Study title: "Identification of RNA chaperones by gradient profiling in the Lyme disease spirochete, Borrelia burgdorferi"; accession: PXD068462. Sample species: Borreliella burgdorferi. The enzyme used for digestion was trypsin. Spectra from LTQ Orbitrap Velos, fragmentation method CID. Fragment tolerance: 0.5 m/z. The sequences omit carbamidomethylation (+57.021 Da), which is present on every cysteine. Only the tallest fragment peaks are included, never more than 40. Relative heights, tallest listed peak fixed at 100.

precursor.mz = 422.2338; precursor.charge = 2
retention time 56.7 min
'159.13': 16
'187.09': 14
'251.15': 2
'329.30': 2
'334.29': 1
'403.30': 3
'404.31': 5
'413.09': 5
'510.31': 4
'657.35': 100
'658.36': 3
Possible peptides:
#1 SVFYSIK | 90%
Modifications: none | Elemental formula: C41H62N8O11 | Calculated monoisotopic mass: 842.4538 Da | Error: -0.9 ppm | Explained intensity: 93% | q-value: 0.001 | Species: Borreliella burgdorferi | Order not fixed by the main ion series: S1-V2, Y4-K7
Fragment ions:
159.13 a2
187.09 b2
329.30 y3-H2O
334.29 b3
413.09 precursor-H2O++
510.31 y4
657.35 y5
658.36 y5 iso1